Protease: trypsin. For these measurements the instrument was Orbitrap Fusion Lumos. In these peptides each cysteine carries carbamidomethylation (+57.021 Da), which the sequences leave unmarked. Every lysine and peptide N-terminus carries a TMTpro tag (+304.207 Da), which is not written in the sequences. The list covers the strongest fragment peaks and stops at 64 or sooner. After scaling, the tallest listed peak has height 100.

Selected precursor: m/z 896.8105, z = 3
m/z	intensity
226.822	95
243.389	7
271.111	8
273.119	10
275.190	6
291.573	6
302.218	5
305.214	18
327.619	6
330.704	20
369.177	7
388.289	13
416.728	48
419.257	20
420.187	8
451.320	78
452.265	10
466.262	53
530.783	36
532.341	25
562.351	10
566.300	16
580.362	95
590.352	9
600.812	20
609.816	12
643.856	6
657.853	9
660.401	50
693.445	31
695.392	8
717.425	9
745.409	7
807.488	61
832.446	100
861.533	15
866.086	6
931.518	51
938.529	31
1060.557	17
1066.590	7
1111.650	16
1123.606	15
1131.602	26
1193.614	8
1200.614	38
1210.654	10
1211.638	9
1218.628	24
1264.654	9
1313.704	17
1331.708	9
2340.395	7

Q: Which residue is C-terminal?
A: Lysine (K)

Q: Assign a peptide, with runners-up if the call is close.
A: NIQGDVEASLFSGQMNIEK (prob. 99%)

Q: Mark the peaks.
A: b(5) (832.446), y(2) (580.362), y(1) (451.320), y(4) (807.488), b(6) (931.518), b(3) (660.401), b(9)-H2O (1200.614), y(3) (693.445), y(5) (938.529), b(8) (1131.602), b(2) (532.341), b(9) (1218.628), b(1) (419.257), cleaved tag (305.214), b(7) (1060.557), b(10)-H2O (1313.704), y(7) (1123.606), int. SGQ (273.119), y(2)-H2O (562.351), b(10) (1331.708), b(4) (717.425), y(8)-NH3 (1193.614), int. FSGQ (420.187), y(6) (1066.590)

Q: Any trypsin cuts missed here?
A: None present.

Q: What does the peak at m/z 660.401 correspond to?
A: The ion b(3) accounts for m/z 660.401: the first 3 residues (NIQ), charge 1+.

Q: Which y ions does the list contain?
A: y1, y2, y3, y4, y5, y6 and y7.